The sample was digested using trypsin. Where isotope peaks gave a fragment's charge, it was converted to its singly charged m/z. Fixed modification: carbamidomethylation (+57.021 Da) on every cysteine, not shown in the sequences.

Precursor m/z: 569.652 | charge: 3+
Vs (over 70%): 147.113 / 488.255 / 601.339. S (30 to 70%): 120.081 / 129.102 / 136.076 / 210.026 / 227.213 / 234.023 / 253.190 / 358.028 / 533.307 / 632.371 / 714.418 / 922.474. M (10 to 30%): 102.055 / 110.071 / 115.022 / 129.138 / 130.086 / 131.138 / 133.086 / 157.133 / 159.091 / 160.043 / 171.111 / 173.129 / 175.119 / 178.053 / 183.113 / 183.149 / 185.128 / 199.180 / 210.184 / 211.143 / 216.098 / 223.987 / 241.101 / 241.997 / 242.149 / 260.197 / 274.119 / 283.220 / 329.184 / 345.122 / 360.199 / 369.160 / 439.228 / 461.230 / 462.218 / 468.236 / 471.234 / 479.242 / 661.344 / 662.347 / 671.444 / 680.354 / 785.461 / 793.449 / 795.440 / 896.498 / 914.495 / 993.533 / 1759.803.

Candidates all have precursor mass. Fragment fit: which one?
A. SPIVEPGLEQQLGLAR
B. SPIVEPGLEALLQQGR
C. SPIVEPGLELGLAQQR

Choice B (SPIVEPGLEALLQQGR). b and y ions matched in the spectrum: 6 for A, 11 for B and 6 for C.

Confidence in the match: high
Matched peaks: {"102.06": "immonium E", "175.12": "y1", "360.20": "y3", "471.23": "y4-NH3", "488.26": "y4", "601.34": "y5", "662.35": "b7-H2O", "680.35": "b7", "714.42": "y6", "785.46": "y7", "793.45": "b8", "896.50": "y8-H2O", "914.50": "y8", "922.47": "b9", "993.53": "b10"}